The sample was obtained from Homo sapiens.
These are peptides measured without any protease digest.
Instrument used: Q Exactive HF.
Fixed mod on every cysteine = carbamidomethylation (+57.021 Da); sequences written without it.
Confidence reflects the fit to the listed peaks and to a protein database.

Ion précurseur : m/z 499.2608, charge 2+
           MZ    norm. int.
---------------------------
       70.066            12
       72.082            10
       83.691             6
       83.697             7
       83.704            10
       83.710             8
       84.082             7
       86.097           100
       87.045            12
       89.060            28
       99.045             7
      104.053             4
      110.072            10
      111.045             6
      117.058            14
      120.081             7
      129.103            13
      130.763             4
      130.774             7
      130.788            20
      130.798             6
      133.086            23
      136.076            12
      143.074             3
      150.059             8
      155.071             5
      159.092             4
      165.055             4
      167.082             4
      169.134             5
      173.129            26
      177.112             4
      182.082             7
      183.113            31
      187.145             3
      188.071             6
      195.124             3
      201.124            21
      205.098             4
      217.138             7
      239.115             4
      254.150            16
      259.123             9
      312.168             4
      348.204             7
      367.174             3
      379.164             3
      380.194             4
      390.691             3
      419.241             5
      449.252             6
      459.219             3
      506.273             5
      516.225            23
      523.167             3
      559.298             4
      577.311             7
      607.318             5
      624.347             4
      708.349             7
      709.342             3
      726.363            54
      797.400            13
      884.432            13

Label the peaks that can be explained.
ion	m/z
immonium L/I	86.10
y6	726.36
b2-H2O	183.11
a2	173.13
y4	516.23
b2	201.12
b3-H2O	254.15
y8	884.43
y7	797.40
immonium P	70.07
immonium H	110.07
y1	150.06
y6-H2O	708.35
int. PIH	348.20
int. PIHTQ	577.31
int. PIHT	449.25
int. APIH	419.24
immonium M	104.05
int. HT	239.12
y3	379.16
int. HTQ	367.17
y7-NH3(2+)	390.69
y6-NH3	709.34

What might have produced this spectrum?
LSAPIHTQM (secure)

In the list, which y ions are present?
y1, y3, y4, y6, y7 and y8.

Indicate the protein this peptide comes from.
Outer kinetochore KNL1 complex subunit KNL1 (KNL1, Q8NG31), residues 139 to 147.

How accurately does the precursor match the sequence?
The calculated m/z comes out at 499.2604, for an error of +0.8 ppm.

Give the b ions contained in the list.
b2.